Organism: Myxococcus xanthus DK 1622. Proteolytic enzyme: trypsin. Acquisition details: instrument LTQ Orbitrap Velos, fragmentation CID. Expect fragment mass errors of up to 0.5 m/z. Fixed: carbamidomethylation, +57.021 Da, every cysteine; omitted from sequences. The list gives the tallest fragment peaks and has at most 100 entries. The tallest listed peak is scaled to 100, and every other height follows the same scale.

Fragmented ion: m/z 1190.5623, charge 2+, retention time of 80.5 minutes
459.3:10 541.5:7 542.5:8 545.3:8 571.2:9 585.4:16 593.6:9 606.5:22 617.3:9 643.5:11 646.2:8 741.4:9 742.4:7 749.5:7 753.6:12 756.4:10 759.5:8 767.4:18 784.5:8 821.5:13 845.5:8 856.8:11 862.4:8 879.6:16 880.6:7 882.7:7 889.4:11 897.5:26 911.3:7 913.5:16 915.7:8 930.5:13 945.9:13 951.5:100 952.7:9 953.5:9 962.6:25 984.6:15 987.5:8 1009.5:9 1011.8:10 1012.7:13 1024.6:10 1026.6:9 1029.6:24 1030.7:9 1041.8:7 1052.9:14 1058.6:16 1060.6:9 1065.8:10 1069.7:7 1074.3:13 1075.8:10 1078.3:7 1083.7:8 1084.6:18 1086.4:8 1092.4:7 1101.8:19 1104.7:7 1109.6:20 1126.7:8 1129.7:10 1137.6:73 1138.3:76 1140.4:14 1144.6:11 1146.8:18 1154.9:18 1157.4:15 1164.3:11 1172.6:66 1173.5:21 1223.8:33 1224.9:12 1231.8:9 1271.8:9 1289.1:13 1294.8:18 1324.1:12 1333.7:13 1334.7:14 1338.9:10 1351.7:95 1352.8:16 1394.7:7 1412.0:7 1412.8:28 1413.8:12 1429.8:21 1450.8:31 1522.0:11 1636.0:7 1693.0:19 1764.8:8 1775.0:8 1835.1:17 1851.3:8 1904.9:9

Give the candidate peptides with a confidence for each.
VEADMAAGNAVGANGTPTFFINGR
Probability correct: 99%

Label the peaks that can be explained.
mz,ion
459.3,y4
606.5,y5
753.6,y6
951.5,y8
1052.9,y9
1109.6,y10
1223.8,y11
1294.8,y12
1351.7,y13
1450.8,y14
1522.0,y15
1636.0,y16
1693.0,y17
882.7,y18(2+)
1835.1,y19
617.3,b6
930.5,b10
1029.6,b11
1086.4,b12
1271.8,b14
1429.8,b16
1775.0,b19
913.5,b10-NH3
1012.7,b11-NH3
1069.7,b12-NH3
1412.0,b16-H2O
1412.8,b16-NH3
952.7,y8 isotope
1030.7,b11 isotope
1224.9,y11 isotope
1352.8,y13 isotope
1413.8,b16-NH3 isotope

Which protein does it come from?
DSBA-like thioredoxin domain protein (MXAN_3206, Q1D7G6), residues 286 to 309.

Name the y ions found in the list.
y4, y5, y6, y8, y9, y10, y11, y12, y13, y14, y15, y16, y17, y18 and y19.